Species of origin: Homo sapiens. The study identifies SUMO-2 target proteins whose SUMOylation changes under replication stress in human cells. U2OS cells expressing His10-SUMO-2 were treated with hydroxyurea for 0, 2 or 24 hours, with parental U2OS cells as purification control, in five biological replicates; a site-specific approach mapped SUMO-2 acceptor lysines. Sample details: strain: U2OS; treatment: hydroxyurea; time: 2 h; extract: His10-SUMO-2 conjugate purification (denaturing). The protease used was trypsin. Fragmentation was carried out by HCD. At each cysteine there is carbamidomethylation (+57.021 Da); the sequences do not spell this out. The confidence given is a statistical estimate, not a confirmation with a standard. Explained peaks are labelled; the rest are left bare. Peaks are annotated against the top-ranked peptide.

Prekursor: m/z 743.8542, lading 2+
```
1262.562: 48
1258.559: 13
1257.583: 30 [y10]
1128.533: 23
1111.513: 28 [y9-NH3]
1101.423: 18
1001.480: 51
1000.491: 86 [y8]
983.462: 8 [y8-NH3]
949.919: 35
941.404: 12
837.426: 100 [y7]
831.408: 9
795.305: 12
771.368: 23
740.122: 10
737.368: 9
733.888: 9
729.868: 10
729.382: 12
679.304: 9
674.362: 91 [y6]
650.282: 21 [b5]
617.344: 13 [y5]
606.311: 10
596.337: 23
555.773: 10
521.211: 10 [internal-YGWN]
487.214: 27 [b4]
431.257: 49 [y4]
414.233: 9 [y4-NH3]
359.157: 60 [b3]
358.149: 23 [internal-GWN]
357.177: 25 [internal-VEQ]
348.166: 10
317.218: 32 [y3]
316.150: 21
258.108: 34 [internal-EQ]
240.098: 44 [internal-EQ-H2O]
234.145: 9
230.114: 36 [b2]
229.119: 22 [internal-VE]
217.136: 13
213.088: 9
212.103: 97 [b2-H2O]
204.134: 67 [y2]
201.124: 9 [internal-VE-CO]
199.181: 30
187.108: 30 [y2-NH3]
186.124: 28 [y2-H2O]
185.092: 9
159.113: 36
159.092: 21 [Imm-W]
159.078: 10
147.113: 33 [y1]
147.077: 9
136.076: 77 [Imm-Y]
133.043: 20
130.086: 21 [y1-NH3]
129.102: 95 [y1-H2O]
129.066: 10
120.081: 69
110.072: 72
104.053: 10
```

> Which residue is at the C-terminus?
Lysine, written K.

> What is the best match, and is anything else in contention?
* (carb)-SVEQYYGWNIGK 99%

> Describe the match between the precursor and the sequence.
We calculate m/z 743.8517, so the error is +3.4 ppm.